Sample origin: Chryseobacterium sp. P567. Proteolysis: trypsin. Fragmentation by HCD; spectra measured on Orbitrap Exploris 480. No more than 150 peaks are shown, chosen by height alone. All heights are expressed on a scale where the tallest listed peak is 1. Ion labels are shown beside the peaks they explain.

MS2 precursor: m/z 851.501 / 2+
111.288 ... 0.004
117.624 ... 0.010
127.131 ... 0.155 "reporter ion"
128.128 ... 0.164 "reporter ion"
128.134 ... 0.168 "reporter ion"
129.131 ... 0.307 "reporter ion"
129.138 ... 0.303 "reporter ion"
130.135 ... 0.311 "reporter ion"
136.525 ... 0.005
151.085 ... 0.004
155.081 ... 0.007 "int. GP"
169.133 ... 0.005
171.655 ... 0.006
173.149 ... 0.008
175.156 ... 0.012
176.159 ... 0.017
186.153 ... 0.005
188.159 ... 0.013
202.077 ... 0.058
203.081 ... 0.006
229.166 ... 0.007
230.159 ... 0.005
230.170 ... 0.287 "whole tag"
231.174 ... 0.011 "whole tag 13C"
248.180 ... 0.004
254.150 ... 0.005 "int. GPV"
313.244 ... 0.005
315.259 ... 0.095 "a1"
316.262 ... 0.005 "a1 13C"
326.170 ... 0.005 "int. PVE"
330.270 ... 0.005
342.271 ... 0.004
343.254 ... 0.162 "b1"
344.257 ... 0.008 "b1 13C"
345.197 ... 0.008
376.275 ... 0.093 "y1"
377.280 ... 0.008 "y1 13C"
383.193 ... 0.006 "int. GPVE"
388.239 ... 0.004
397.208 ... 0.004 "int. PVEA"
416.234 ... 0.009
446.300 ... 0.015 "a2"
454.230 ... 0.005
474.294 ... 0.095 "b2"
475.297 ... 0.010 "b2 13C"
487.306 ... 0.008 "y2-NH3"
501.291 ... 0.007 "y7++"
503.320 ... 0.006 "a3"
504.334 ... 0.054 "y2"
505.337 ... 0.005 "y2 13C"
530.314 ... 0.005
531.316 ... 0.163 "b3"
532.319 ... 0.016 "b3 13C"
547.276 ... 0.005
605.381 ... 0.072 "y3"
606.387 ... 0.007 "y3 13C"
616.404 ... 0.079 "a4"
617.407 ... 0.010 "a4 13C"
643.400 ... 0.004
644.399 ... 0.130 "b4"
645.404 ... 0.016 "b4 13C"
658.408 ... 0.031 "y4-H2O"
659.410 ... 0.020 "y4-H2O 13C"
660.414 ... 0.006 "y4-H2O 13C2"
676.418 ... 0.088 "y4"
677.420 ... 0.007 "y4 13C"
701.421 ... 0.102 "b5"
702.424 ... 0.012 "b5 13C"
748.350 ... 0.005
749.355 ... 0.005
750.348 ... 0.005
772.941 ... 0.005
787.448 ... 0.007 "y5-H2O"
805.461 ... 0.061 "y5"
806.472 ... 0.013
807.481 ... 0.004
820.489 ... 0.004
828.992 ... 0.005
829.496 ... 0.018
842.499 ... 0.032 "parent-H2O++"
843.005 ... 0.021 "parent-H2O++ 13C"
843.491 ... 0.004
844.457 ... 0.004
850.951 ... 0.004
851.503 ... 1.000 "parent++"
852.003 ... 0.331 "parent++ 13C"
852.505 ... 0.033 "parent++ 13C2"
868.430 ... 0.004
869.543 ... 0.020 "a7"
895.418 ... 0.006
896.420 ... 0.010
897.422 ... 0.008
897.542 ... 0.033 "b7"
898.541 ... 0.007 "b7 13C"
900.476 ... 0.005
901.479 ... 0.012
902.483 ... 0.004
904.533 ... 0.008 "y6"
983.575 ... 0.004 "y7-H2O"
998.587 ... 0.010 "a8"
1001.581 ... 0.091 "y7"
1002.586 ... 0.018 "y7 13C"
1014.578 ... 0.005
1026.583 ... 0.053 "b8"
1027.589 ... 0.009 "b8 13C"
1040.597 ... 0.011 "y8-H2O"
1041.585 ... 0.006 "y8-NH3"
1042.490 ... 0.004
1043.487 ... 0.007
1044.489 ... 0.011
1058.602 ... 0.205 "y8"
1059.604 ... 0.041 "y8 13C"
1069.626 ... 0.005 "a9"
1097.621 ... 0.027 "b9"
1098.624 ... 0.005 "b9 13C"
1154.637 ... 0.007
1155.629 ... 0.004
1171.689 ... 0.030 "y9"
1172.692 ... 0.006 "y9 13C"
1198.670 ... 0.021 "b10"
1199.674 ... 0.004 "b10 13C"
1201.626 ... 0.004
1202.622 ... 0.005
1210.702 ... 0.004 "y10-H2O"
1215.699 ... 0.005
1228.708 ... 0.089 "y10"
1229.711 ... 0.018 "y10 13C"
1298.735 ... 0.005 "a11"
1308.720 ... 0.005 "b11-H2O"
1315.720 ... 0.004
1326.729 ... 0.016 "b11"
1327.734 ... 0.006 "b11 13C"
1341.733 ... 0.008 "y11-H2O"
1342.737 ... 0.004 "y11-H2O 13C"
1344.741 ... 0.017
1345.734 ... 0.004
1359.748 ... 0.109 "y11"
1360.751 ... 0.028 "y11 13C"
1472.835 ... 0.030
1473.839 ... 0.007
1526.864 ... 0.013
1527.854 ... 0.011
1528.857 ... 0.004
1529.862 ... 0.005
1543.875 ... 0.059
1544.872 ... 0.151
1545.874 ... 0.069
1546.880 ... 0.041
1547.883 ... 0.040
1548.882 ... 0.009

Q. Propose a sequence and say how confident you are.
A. [TMT6plex]-IMGIGPVEATQK[TMT6plex], probability 99%

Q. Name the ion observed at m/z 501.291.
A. The ion y7++ accounts for m/z 501.291: the last 7 residues (PVEATQK), charge 2+.

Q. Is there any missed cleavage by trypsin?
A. Zero missed sites.

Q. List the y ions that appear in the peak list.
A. y1, y2, y3, y4, y5, y6, y7, y8, y9, y10 and y11.